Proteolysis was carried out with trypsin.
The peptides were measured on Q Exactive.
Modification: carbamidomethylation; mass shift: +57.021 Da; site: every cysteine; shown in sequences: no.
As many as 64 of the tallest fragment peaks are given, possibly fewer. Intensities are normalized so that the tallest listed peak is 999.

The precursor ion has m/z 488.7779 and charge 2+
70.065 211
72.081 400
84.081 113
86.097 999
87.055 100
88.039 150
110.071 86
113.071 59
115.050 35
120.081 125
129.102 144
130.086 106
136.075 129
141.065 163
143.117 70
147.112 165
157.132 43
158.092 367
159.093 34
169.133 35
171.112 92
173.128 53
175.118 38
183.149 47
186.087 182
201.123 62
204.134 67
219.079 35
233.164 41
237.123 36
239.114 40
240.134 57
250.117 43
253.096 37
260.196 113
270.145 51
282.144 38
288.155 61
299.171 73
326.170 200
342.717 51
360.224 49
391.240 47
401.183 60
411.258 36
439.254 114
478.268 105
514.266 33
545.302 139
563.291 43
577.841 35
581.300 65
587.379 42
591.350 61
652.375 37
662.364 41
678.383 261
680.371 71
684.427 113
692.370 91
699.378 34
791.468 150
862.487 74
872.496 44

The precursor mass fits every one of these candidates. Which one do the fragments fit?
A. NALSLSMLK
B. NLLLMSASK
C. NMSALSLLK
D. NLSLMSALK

Chosen: A (NALSLSMLK).

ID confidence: 99%
Annotation:
84.081 imm(K-NH3)
86.097 imm(L/I)
87.055 a1
129.102 y1-H2O
130.086 y1-NH3
147.112 y1
158.092 a2
173.128 internal LS-CO
186.087 b2
201.123 internal LS
219.079 internal SM
260.196 y2
270.145 internal SLS-H2O
282.144 b3-NH3
288.155 internal SLS
299.171 b3
391.240 y3
478.268 y4
591.350 y5
678.383 y6
791.468 y7